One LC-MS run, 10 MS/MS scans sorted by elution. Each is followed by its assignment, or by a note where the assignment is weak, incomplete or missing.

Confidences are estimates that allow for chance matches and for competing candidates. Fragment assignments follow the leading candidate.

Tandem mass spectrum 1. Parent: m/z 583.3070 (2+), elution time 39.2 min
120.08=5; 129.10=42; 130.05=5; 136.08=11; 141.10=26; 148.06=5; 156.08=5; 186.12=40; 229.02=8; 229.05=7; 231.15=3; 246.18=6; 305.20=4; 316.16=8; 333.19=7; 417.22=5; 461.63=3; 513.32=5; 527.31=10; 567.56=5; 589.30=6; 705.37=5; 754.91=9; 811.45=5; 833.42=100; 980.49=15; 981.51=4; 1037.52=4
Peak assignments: y6 at 589.30, y9 at 980.49, b2 at 186.12, b3 at 333.19, b8 at 833.42, b8²⁺ at 417.22, b3-NH3 at 316.16, a3 at 305.20, Imm-F at 120.08
Assignment: GKFPFAANSRA
How sure: 80%

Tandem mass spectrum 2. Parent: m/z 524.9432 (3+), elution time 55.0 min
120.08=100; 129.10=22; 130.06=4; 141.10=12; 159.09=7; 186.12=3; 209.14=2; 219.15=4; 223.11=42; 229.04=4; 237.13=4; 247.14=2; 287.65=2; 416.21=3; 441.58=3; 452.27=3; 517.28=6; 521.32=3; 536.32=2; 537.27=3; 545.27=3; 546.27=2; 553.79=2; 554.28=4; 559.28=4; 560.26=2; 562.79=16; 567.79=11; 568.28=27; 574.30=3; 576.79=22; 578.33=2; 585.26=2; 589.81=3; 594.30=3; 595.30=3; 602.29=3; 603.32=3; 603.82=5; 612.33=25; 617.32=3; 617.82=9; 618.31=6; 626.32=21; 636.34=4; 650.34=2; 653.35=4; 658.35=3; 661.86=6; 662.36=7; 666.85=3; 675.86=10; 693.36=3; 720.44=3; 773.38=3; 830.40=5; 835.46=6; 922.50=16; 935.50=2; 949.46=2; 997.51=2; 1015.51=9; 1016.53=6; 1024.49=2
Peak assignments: y2 at 223.11, b3 at 416.21, b4 at 602.29, b6 at 830.40, b8 at 1015.51, b9²⁺ at 576.79, b10²⁺ at 626.32, b11²⁺ at 675.86, b4-NH3 at 585.26, b8-H2O at 997.51, b9-H2O²⁺ at 567.79, b9-NH3²⁺ at 568.28, b10-H2O²⁺ at 617.32, b10-NH3²⁺ at 617.82, b11-H2O²⁺ at 666.85, a4 at 574.30, internal GK at 186.12, internal HV-CO at 209.14, internal VF-CO at 219.15, internal HV at 237.13, internal VF at 247.14, Imm-F at 120.08, Imm-W at 159.09
Assignment: KTE(+57.02)WLDGKHVVFG
How sure: 30%
Competing matches: (+57.02)-KTEWLDGKHVVFG (25%); K(+57.02)TEWLDGKHVVFG (10%); KTEWLDGK(+57.02)HVVFG (5%)
Localization is not certain.

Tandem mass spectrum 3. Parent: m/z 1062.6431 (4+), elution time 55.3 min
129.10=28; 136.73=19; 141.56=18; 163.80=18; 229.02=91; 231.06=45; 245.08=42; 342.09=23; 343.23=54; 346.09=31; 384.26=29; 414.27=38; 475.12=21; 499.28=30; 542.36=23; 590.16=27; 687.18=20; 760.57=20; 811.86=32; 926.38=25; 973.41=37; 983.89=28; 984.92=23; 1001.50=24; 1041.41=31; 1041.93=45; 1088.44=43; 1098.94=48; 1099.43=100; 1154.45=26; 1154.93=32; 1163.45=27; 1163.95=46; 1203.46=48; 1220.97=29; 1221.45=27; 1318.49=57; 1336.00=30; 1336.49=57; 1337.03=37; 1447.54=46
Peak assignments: y3 at 343.23, y4 at 414.27, y5 at 542.36, y16²⁺ at 926.38, y17²⁺ at 983.89, y18²⁺ at 1041.41, y19²⁺ at 1098.94, y20²⁺ at 1163.45, y21²⁺ at 1220.97, y23²⁺ at 1336.00, b4 at 384.26, b5 at 499.28, b9 at 973.41, b10 at 1088.44, b11 at 1203.46, b12 at 1318.49, b13 at 1447.54, y1-H2O at 129.10, y20-H2O²⁺ at 1154.45, y20-NH3²⁺ at 1154.93, internal DD at 231.06, internal DE at 245.08, internal DDD at 346.09, y19²⁺ iso1 at 1099.43, y20²⁺ iso1 at 1163.95
Assignment: KLAADEDDDDDDEEDDDEDDDDDDFDDEEAEEKAPVK isolated at M+1
How sure: 90%

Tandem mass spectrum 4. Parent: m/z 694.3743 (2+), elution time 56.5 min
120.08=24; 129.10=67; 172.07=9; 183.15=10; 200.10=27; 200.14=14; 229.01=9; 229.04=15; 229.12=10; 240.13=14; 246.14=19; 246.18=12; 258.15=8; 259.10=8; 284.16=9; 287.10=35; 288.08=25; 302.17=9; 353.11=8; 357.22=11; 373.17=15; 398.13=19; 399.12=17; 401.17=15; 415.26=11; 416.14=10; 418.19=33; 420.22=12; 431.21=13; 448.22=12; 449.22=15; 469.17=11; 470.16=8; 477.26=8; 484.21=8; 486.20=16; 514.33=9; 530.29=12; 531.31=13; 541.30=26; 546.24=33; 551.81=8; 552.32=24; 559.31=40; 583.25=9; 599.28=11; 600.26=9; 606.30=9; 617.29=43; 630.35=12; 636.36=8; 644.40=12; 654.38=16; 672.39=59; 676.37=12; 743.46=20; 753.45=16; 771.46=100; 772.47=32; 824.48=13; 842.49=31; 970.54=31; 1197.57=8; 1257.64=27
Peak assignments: y2 at 246.14, y4 at 418.19, y5 at 546.24, y6 at 617.29, b2 at 258.15, b5 at 559.31, b6 at 672.39, b7 at 771.46, b8 at 842.49, b9 at 970.54, y2-NH3 at 229.12, y4-NH3 at 401.17, y6-NH3 at 600.26, b2-H2O at 240.13, b5-H2O at 541.30, b6-H2O at 654.38, b7-H2O at 753.45, b8-H2O at 824.48, a5 at 531.31, a6 at 644.40, a7 at 743.46, internal GN at 172.07, internal AQ at 200.10, internal TTV-H2O at 284.16, internal N(+0.98)GN at 287.10, internal TTV at 302.17, internal ETTV at 431.21
Assignment: KETTVLVAQN(+0.98)GNI
How sure: 90%

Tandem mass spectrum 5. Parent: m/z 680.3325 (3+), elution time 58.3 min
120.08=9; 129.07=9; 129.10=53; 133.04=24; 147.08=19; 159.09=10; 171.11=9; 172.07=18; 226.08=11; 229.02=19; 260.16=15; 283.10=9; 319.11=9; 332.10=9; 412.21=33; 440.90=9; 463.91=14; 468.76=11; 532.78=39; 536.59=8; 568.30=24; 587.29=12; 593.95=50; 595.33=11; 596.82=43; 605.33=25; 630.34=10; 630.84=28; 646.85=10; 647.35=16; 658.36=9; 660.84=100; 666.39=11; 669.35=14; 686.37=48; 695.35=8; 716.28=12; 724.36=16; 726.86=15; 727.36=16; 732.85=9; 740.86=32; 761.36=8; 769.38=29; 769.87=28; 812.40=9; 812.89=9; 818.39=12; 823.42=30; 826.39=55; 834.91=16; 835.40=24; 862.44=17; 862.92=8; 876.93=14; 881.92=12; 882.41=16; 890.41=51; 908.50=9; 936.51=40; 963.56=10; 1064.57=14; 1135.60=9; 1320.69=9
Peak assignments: y2 at 147.08, y3 at 260.16, y14²⁺ at 726.86, b4 at 587.29, b5 at 686.37, b6 at 823.42, b6²⁺ at 412.21, b7 at 936.51, b7²⁺ at 468.76, b8 at 1064.57, b8²⁺ at 532.78, b9 at 1135.60, b9²⁺ at 568.30, b10²⁺ at 596.82, b11 at 1320.69, b11²⁺ at 660.84, b12²⁺ at 740.86, b13²⁺ at 769.38, b14²⁺ at 826.39, b15²⁺ at 890.41, y2-H2O at 129.07, b15-NH3²⁺ at 881.92, internal IG at 171.11, internal GN at 172.07, internal C(+57.02)GN at 332.10, Imm-C(cam) at 133.04, y14²⁺ iso1 at 727.36, b15-NH3²⁺ iso1 at 882.41
Assignment: MRE(+57.02)IVHIQAGQC(+57.02)GNQIGA
How sure: 30%
Competing matches: (+57.02)-MREIVHIQAGQC(+57.02)GNQIGA (15%); (+57.02)-MREIVHLQAGQC(+57.02)GNQIGA (15%); M(+57.02)REIVHIQAGQC(+57.02)GNQIGA (5%)

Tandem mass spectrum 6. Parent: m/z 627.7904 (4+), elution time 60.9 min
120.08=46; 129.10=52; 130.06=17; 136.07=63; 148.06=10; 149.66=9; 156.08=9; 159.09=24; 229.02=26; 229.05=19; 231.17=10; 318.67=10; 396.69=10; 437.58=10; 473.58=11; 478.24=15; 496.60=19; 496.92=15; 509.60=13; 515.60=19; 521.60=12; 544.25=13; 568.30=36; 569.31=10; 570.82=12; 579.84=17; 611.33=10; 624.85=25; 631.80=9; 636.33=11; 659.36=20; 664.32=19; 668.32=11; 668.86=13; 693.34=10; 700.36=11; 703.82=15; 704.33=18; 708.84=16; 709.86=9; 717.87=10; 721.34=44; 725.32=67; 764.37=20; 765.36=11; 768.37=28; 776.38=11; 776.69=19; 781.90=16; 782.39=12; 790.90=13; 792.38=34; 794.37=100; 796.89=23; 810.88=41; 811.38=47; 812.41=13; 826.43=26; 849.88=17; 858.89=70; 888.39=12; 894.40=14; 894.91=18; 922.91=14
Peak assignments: y7 at 725.32, y8 at 888.39, y15²⁺ at 794.37, y16²⁺ at 858.89, y17²⁺ at 894.40, y18²⁺ at 922.91, b4 at 478.24, b5 at 664.32, b6 at 721.34, b7 at 792.38, b7²⁺ at 396.69, b11²⁺ at 631.80, b13²⁺ at 708.84, b14²⁺ at 782.39, b15²⁺ at 810.88, y16-H2O²⁺ at 849.88, a6 at 693.34, Imm-F at 120.08, Imm-Y at 136.07, Imm-W at 159.09, b15²⁺ iso1 at 811.38, y17²⁺ iso1 at 894.91
Assignment: SRFSWGAEGQRPGFGYGGRASDY
How sure: 90%

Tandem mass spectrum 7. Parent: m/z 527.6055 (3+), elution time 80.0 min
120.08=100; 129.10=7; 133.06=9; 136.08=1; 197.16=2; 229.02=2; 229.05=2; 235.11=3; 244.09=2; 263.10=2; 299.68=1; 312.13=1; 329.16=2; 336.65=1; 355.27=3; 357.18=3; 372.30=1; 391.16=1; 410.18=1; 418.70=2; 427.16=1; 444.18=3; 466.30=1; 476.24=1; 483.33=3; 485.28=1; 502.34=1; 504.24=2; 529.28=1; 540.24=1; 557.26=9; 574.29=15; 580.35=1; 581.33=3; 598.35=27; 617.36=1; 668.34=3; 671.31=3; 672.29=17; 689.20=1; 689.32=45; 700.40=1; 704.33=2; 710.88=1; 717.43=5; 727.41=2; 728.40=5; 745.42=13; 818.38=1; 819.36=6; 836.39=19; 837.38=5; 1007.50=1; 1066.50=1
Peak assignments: y1 at 133.06, y5 at 574.29, y6 at 689.32, y7 at 836.39, y7²⁺ at 418.70, b3 at 355.27, b4 at 483.33, b5 at 598.35, b5²⁺ at 299.68, b6 at 745.42, b11²⁺ at 668.34, y5-NH3 at 557.26, y6-H2O at 671.31, y6-NH3 at 672.29, y6-NH3²⁺ at 336.65, y7-H2O at 818.38, y7-NH3 at 819.36, y7-NH3²⁺ at 410.18, b4-NH3 at 466.30, b5-NH3 at 581.33, b6-H2O at 727.41, b6-NH3 at 728.40, a6 at 717.43, internal DF-CO at 235.11, internal QD at 244.09, internal DF at 263.10, internal N(+0.98)GR at 329.16, internal LQD at 357.18, internal QDF at 391.16, internal N(+0.98)GRD at 444.18, internal LQDF at 504.24, Imm-F at 120.08
Assignment: KLLQDFFN(+0.98)GRDLN
How sure: 99%

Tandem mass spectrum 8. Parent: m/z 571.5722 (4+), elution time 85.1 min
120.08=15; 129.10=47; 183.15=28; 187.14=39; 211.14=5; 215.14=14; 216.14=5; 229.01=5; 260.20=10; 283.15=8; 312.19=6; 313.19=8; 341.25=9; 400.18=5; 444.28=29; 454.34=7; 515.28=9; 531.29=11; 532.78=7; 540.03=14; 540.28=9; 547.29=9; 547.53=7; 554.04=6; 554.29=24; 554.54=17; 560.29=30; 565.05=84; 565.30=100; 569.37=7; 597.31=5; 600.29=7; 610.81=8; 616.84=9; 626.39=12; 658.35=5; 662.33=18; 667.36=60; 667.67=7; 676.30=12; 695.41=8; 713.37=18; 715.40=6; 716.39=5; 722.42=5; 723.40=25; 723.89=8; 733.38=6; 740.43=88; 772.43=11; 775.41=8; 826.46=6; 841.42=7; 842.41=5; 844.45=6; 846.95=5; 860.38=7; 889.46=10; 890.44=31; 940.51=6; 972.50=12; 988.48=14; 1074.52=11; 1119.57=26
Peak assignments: y2 at 260.20, y4 at 444.28, y6 at 715.40, y7 at 844.45, y8 at 972.50, y9 at 1119.57, y9²⁺ at 560.29, y10²⁺ at 616.84, y11²⁺ at 667.36, y12²⁺ at 723.89, y13²⁺ at 772.43, y13³⁺ at 515.28, b3 at 341.25, b4 at 454.34, b5 at 569.37, b6 at 626.39, b7 at 740.43, y11-H2O²⁺ at 658.35, b7-H2O at 722.42, b7-NH3 at 723.40, internal PIT at 312.19, internal PSK at 313.19, internal IN(+0.98)GN at 400.18, Imm-F at 120.08
Assignment: KLVIN(+0.98)GNPITIFQERDPSKI
How sure: 98%

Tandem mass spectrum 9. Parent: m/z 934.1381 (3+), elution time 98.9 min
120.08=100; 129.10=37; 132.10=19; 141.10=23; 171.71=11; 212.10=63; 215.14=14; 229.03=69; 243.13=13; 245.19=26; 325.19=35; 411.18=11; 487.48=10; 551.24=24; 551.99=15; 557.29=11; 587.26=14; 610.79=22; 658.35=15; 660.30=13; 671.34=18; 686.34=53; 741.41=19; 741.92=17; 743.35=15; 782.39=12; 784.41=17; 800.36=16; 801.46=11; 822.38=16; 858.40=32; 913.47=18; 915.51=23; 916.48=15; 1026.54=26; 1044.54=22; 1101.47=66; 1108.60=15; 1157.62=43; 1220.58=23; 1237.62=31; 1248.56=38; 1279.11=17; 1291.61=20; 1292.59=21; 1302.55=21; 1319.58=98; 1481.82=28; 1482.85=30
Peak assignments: y1 at 132.10, y2 at 245.19, y7 at 801.46, y8 at 915.51, y9 at 1044.54, y10 at 1157.62, y13 at 1481.82, y13²⁺ at 741.41, b6 at 686.34, b8 at 858.40, b11 at 1101.47, b11²⁺ at 551.24, b12 at 1248.56, b13 at 1319.58, b13²⁺ at 660.30, b16²⁺ at 822.38, y9-H2O at 1026.54, b13-NH3 at 1302.55, a6 at 658.35, internal PN at 212.10, internal LE-CO at 215.14, internal LE at 243.13, internal PNI at 325.19, Imm-F at 120.08
Assignment: KD(+57.02)ATNVGDEGGFAPNILENKEGLELL
How sure: 25%
Competing matches: (+57.02)-KDATNVGDEGGFAPNILENKEGLELL (10%)
Localization is not certain.

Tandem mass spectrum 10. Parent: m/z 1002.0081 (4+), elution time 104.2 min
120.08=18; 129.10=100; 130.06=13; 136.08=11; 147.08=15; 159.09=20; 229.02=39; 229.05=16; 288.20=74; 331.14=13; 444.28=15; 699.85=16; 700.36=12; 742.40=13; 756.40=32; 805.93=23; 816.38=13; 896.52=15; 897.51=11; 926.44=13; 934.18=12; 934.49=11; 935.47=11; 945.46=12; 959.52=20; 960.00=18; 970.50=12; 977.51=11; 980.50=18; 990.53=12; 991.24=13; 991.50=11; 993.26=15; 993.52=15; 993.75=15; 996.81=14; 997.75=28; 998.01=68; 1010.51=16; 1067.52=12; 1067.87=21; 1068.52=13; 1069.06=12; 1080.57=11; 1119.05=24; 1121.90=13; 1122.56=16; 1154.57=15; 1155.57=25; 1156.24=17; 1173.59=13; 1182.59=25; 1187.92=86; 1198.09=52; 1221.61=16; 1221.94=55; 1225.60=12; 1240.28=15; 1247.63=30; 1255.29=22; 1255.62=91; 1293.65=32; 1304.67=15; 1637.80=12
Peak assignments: y2 at 288.20, y17²⁺ at 959.52, y19²⁺ at 1068.52, y20²⁺ at 1119.05, y21²⁺ at 1154.57, y22²⁺ at 1198.09, y23²⁺ at 1247.63, y25³⁺ at 934.49, y29³⁺ at 1067.52, y30³⁺ at 1121.90, y31³⁺ at 1155.57, y32³⁺ at 1187.92, y33³⁺ at 1221.61, y34³⁺ at 1255.29, b4 at 444.28, b9 at 977.51, b12²⁺ at 699.85, b13²⁺ at 756.40, b14²⁺ at 805.93, b21²⁺ at 1122.56, precursor-NH3⁴⁺ at 997.75, Imm-F at 120.08, Imm-Y at 136.08, y34³⁺ iso1 at 1255.62
Assignment: KLTTPTYGDLNH(+57.02)LVSATMSGVTTC(+57.02)LRFPGQLNADLR
How sure: 25%
Competing matches: KLTTPTYGD(+57.02)LNHLVSATMSGVTTC(+57.02)LRFPGQLNADLR (10%)
Localization is not certain.

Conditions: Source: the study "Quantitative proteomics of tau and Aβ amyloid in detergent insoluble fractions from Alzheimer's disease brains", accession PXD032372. organism=Homo sapiens. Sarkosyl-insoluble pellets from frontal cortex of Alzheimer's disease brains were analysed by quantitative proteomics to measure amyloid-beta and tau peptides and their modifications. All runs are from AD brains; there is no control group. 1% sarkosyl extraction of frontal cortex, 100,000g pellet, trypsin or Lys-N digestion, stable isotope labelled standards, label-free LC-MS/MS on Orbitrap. Recorded for this sample: material: frontal cortex; clinical group: Alzheimer's disease. Proteins were proteolysed with Lys-N. Fragmentation was carried out by HCD, with Orbitrap Eclipse as the instrument.